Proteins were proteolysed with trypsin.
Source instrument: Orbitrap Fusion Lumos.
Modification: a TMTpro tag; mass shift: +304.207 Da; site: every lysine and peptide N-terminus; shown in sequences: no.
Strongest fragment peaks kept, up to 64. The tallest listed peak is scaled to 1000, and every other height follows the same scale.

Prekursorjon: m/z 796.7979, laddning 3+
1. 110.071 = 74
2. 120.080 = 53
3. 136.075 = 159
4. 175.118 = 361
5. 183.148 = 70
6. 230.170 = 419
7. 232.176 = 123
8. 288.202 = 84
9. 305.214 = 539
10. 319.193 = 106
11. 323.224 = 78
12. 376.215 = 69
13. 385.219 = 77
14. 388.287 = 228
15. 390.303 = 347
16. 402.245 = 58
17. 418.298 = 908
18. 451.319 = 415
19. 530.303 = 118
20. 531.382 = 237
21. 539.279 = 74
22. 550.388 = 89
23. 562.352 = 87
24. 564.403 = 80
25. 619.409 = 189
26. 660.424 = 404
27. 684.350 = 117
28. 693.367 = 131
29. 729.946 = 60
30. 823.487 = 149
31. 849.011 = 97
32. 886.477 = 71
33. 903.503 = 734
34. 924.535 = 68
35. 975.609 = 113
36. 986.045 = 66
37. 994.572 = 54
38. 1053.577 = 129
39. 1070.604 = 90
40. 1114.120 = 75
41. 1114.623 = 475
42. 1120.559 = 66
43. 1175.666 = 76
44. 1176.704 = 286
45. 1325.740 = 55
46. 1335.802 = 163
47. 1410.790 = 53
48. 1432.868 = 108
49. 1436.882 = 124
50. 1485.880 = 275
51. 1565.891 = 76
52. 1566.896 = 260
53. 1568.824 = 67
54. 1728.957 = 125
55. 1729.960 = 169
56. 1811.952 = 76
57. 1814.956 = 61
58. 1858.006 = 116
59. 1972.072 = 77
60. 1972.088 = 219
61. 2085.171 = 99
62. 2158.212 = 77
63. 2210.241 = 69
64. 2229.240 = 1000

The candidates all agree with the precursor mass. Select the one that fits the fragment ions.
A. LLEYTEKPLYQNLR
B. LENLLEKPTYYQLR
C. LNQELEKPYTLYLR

A, sequence LLEYTEKPLYQNLR. The b and y ions that match come to 18 for A, 4 for B and 5 for C.

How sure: 99%
Annotated peaks:
m/z 136.08: Y immonium
m/z 175.12: y1
m/z 288.20: y2
m/z 305.21: tag ion
m/z 385.22: y3-NH3
m/z 390.30: a1
m/z 402.25: y3
m/z 418.30: b1
m/z 530.30: y4
m/z 531.38: b2
m/z 562.35: internal EK
m/z 660.42: b3
m/z 693.37: y5
m/z 823.49: b4
m/z 886.48: y7-NH3
m/z 903.50: y7
m/z 924.54: b5
m/z 986.05: y13++
m/z 1053.58: b6
m/z 1335.80: y8
m/z 1485.88: b7
m/z 1565.89: y10
m/z 1728.96: y11
m/z 1729.96: y11 isotope
m/z 1858.01: y12